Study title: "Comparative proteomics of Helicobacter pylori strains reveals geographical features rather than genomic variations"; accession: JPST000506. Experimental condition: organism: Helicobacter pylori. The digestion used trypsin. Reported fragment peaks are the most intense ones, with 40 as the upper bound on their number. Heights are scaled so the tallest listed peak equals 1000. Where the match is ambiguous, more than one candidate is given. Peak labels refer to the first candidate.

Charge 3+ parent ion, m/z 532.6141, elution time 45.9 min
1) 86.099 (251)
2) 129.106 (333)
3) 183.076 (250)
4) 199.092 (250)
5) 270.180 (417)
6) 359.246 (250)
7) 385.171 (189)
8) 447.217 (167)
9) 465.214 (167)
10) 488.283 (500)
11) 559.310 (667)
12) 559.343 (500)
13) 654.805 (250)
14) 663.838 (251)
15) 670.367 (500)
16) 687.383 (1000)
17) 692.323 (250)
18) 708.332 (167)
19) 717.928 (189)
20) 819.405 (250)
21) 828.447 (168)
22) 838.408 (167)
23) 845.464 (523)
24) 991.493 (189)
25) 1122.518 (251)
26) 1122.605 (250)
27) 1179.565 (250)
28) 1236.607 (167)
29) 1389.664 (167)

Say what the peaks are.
{"y3": 359.246, "y4": 488.283, "y5": 559.310, "y6": 687.383, "y8": 845.464, "y12": 1179.565, "y13++": 663.838, "b3": 270.180, "b9": 838.408, "y9-NH3": 991.493, "L/I immonium": 86.099}

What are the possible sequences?
AVVFGGGYSAQAEALR (99%)